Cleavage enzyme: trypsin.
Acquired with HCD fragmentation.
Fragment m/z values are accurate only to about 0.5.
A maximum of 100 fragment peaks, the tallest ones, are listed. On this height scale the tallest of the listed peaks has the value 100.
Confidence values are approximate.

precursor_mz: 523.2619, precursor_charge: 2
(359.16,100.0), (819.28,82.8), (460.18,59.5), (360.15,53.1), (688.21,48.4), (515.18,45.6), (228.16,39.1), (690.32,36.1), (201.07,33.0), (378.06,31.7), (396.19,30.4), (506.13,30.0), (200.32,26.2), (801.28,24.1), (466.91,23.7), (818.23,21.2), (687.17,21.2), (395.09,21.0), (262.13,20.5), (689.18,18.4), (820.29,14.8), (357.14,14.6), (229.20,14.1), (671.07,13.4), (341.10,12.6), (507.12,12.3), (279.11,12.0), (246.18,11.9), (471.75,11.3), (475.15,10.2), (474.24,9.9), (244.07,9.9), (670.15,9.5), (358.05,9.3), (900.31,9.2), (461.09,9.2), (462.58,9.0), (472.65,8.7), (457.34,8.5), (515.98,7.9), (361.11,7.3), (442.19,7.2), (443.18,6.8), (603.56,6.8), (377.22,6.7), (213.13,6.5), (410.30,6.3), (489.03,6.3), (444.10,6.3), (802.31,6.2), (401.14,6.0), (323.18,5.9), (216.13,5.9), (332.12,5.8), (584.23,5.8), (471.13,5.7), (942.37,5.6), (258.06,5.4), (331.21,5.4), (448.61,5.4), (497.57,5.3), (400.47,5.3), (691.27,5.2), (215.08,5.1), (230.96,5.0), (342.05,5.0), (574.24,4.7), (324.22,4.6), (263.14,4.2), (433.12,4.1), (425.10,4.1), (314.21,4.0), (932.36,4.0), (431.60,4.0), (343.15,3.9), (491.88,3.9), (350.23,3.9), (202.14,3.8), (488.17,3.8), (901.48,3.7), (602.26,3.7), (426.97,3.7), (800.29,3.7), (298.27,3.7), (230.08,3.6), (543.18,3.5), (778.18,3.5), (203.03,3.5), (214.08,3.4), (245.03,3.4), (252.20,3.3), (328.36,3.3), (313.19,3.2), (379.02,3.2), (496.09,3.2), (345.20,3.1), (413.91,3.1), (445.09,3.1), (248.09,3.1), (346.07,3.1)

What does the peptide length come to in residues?
It contains 9 residues.

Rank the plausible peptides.
NLESKDPDK (0.99)

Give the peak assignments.
b2 228.16
y2-H2O 244.07
y2 262.13
y3-H2O 341.10
b3 357.14
y3 359.16
y4 474.24
p-NH3++ 515.18
y5-H2O 584.23
y5 602.26
b6-NH3 670.15
b6 687.17
y7-H2O 800.29
y7-NH3 801.28
y7-NH3 isotope 802.31
y7 818.23

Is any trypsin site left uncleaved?
Total missed: 1 (after K5).